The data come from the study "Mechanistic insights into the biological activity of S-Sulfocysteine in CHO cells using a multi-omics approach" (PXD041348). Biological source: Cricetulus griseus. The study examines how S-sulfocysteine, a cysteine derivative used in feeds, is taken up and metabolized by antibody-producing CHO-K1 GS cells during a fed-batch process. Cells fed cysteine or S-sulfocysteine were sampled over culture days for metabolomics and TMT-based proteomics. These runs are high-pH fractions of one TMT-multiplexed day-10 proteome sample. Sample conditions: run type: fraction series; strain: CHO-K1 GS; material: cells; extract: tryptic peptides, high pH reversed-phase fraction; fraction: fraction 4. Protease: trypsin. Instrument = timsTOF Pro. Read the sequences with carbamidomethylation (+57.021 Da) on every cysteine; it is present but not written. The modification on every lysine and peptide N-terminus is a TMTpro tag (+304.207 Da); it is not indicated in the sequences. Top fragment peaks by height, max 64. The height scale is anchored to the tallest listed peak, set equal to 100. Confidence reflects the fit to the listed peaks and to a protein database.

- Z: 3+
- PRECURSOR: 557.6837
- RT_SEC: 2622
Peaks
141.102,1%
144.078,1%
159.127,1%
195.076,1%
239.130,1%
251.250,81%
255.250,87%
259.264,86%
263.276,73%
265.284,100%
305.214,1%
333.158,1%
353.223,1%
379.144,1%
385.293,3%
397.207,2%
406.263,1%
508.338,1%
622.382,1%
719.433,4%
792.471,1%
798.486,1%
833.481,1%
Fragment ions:
- 719.433: y4
- 305.214: intact tag
- 622.382: y3
- 833.481: y5
- 406.263: b1
- 508.338: y2
Ranked matches:
- TKNPNGK: strong
Formula: C55[13C]21H130N14[15N]6O20
Mass error: -0.3 ppm
Share of listed intensity explained: 2%
Cleavages seen: 5 of 6
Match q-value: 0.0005
Protein match: 7-dehydrocholesterol reductase (Dhcr7, A0A9J7JLT9)
Species: Cricetulus griseus